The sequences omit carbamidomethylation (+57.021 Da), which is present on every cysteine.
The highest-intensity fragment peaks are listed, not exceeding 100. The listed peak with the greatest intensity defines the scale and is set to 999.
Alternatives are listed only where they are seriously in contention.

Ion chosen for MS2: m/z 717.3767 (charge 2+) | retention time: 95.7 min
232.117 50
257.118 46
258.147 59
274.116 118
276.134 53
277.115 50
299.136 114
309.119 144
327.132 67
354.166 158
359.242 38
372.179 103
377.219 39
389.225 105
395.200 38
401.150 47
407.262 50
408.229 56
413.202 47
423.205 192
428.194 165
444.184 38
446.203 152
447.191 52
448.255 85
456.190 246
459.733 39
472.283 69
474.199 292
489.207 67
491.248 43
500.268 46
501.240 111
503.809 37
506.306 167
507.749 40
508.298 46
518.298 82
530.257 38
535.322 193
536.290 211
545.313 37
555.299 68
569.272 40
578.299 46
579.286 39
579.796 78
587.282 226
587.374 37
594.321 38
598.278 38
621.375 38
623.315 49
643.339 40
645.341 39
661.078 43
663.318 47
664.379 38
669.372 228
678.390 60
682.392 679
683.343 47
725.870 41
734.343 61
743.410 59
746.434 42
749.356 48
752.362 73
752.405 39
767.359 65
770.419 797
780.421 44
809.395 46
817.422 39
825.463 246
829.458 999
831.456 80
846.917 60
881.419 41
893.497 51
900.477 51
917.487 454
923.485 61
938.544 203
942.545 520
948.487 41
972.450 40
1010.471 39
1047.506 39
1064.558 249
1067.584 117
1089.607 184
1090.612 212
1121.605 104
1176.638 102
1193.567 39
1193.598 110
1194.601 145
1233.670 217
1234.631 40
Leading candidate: EAGSFLFFQLFK (prob. 99%)
Mods: none
Calculated mass: 1432.7391 Da
Precursor error: -0.2 ppm
Intensity explained: 40%
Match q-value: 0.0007
Neutral mass: 1432.739 Da
Residues the ladder does not order: E1-A2, L10-K12
Peak identities: 829.458 [y6+]; 682.392 [y5+]; 942.545 [y7+]; 474.199 [b5-H2O+]; 587.282 [b6-H2O+]; 1233.670 [y10+]; 1090.612 [y8+ M+1]; 536.290 [LFFQ internal]; 535.322 [y4+]; 423.205 [FFQ internal]; 1089.607 [y8+]; 1176.638 [y9+]; 518.298 [y4-NH3+]; 752.362 [b7+]; 555.299 [FLFF internal]; 327.132 [b4-H2O+]; 734.343 [b7-H2O+]; 408.229 [FLF internal]; 407.262 [y3+]; 881.419 [b8-H2O+]; 1010.471 [b9-NH3+]; 545.313 [y8++]

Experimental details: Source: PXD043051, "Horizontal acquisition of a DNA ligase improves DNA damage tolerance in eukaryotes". Sample origin: Adineta vaga. Sample conditions: material: whole animal soluble protein extract. Proteins were subjected to digestion with trypsin. MS used: timsTOF Pro.